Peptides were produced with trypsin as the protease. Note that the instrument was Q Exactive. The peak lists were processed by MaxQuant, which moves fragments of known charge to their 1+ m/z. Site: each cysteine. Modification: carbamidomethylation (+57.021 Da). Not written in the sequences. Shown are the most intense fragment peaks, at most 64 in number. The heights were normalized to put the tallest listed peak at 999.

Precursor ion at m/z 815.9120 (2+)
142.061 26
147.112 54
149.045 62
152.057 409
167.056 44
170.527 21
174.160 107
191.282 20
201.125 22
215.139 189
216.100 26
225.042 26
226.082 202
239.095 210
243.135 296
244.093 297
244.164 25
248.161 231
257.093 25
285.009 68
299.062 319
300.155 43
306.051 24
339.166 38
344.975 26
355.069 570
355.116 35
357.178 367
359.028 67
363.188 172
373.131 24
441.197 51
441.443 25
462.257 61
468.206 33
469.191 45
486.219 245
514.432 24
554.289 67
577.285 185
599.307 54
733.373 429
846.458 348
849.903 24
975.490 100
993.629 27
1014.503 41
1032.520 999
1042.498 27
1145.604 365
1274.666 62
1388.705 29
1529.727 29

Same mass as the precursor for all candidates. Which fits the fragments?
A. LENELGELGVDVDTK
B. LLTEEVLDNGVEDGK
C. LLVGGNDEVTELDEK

Answer: A, LENELGELGVDVDTK. Ion matches (b and y): 16 for A, 1 for B and 1 for C.

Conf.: high
Peak assignments:
y1	147.112
y2	248.161
y3	363.188
y4	462.257
y5	577.285
y7	733.373
y8	846.458
y9	975.490
y10	1032.520
y11	1145.604
y12	1274.666
y13	1388.705
b2	243.135
b3	357.178
b4	486.219
b5	599.307
y10-H2O	1014.503
b3-H2O	339.166
b4-H2O	468.206
b4-NH3	469.191
a2	215.139
int. EN-CO	216.100
int. EN-H2O	226.082
int. EN	244.093
int. ELG	300.155